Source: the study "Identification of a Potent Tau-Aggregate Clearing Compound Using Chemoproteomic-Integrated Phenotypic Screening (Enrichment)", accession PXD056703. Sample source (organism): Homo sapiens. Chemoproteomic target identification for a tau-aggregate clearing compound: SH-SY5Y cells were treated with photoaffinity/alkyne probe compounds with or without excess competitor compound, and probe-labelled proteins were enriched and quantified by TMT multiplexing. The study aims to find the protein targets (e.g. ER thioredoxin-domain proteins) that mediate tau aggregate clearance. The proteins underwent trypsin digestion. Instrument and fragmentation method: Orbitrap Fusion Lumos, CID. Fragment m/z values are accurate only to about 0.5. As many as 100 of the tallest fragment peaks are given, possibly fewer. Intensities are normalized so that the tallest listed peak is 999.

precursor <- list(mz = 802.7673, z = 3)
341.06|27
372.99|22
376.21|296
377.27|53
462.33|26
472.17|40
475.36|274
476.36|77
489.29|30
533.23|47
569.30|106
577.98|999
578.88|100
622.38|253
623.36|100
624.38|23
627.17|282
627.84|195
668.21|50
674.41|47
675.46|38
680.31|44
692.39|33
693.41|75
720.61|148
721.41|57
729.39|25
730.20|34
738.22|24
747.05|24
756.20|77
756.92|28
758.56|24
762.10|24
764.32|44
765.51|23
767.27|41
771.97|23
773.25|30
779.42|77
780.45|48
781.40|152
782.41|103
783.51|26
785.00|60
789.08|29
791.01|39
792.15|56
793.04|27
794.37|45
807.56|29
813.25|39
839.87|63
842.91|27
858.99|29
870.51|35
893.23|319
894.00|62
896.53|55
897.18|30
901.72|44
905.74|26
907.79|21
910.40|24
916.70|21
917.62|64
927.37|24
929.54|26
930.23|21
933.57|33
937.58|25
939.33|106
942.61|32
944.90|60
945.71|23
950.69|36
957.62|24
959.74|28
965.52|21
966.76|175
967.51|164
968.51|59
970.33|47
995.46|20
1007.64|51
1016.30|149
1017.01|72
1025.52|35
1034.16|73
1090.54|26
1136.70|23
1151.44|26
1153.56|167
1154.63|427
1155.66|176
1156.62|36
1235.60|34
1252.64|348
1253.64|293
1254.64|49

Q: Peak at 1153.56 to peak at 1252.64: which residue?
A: The distance between the peaks is 99.08, which fits the residue mass of valine (V), 99.07.

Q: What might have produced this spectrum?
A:
1. NIIQQAIDAGEVPSYNAFVK[+229.1629], 99%

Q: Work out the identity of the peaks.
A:
376.21	y1
475.36	y2
622.38	y3
693.41	y4
807.56	y5
1154.63	y8
1253.64	y9
627.84	y9++
720.61	y11++
781.40	b7
967.51	b9
1153.56	b11
1252.64	b12
893.23	b17++
966.76	b18++
1016.30	b19++
569.30	a5
377.27	y1 iso1
476.36	y2 iso1
623.36	y3 iso1
968.51	b9 iso1
1155.66	y8 iso1
1254.64	y9 iso1